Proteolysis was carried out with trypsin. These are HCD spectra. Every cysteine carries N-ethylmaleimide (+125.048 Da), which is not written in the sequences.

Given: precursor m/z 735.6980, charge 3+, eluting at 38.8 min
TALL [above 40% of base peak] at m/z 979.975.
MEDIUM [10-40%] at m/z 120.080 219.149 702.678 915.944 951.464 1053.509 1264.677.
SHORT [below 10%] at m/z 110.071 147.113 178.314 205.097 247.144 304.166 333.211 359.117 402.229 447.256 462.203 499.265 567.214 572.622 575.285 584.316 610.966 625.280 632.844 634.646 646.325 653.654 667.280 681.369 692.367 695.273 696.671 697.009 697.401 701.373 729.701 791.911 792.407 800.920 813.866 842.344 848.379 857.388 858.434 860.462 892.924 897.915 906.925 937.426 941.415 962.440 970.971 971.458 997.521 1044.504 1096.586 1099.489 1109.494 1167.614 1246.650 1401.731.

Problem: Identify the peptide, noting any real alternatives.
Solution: VFGADDQAHPAVHYLHNSVK
Probability correct: 99%
Next best: nothing close

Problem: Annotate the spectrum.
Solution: 110.07 immonium H | 120.08 immonium F | 147.11 y1 | 205.10 int FG | 219.15 a2 | 247.14 b2 | 304.17 b3 | 333.21 y3 | 359.12 int DDQ | 447.26 y4 | 462.20 b9-H2O 2+ | 499.27 y8 2+ | 584.32 y5 | 632.84 y11 2+ | 634.65 y17 3+ | 653.65 y18 3+ | 681.37 int PAVHYL | 692.37 y12-H2O 2+ | 697.40 y6 | 701.37 y12 2+ | 702.68 y19 3+ | 729.70 prec-H2O 3+ | 791.91 y14-H2O 2+ | 792.41 y14-NH3 2+ | 800.92 y14 2+ | 858.43 y15 2+ | 860.46 y7 | 915.94 y16 2+ | 941.42 b9 | 951.46 y17 2+ | 970.97 y18-H2O 2+ | 971.46 b18-H2O 2+ | 979.98 y18 2+ | 997.52 y8 | 1044.50 y19-H2O 2+ | 1053.51 y19 2+ | 1096.59 y9 | 1109.49 b11 | 1167.61 y10 | 1264.68 y11 | 1401.73 y12